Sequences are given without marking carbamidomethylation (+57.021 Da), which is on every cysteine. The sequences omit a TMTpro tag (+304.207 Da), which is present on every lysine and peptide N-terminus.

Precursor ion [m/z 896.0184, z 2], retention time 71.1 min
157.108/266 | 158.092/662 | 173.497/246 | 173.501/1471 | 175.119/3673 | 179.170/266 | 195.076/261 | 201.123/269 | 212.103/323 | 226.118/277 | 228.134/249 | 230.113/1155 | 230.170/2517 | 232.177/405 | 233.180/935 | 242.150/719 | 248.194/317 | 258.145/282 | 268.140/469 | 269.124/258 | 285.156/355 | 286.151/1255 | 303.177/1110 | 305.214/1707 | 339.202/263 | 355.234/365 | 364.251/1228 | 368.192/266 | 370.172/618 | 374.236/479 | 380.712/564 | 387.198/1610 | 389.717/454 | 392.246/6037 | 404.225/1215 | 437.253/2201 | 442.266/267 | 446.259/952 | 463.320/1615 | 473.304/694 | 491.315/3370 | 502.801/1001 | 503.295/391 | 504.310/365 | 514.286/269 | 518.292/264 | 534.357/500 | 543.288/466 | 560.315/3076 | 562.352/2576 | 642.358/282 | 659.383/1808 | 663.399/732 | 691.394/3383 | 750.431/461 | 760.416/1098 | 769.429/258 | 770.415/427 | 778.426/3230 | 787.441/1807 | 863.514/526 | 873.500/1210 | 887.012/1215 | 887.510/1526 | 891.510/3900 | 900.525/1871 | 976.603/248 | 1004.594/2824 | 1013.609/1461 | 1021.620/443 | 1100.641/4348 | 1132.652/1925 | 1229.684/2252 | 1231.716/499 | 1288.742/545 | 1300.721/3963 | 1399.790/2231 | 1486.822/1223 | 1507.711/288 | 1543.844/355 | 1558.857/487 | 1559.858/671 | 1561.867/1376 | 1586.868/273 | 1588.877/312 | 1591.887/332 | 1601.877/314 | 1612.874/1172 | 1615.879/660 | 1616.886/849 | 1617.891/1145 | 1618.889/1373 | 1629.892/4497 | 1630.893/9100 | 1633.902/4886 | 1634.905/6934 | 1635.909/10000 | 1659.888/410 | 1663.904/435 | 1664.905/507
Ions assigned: 392.246 (b1) | 1100.641 (y10) | 1300.721 (y12) | 891.510 (b6) | 175.119 (y1) | 691.394 (b4) | 491.315 (b2) | 778.426 (b5) | 560.315 (y5) | 1004.594 (b7) | 562.352 (b3) | 1229.684 (y11) | 1399.790 (y13) | 1132.652 (b8) | 900.525 (y8) | 659.383 (y6) | 787.441 (y7) | 305.214 (cleaved tag) | 463.320 (a2) | 387.198 (y3-NH3) | 887.510 (p-NH3^2+) | 1013.609 (y9) | 286.151 (y2-NH3) | 364.251 (a1) | 404.225 (y3) | 887.012 (p-H2O^2+) | 873.500 (b6-H2O) | 230.113 (TQ internal) | 303.177 (y2) | 760.416 (b5-H2O) | 663.399 (a4) | 242.150 (LQ internal) | 473.304 (b2-H2O) | 158.092 (y1-NH3) | 1288.742 (b10) | 863.514 (a6) | 534.357 (a3) | 1231.716 (b9) | 543.288 (y5-NH3) | 750.431 (a5) | 770.415 (y7-NH3) | 503.295 (y4) | 355.234 (LLQ internal) | 285.156 (QVG internal) | 212.103 (TQ-H2O internal) | 642.358 (y6-NH3) | 258.145 (GVT internal) | 201.123 (SL internal) | 442.266 (SLLQ internal) | 157.108 (y1-H2O) | 769.429 (y7-H2O) | 228.134 (QV internal) | 976.603 (a7)
Matches:
#1 SVAESLLQVGVTQR 99%
Mods: only the fixed ones
Molecular formula: C71[13C]7H136N20[15N]2O25
Monoisotopic mass: 1790.0223 Da
Error: -0.0 ppm
Cleavages seen: 13 of 13
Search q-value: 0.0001
Precursor neutral mass: 1790.022 Da
Order taken from the database: none

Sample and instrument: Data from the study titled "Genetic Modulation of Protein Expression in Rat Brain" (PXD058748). Sampled organism(s): Rattus norvegicus. Experimental condition: material: whole brain. Proteolytic enzyme: trypsin. Fragmentation was carried out by HCD, with Orbitrap Fusion as the instrument.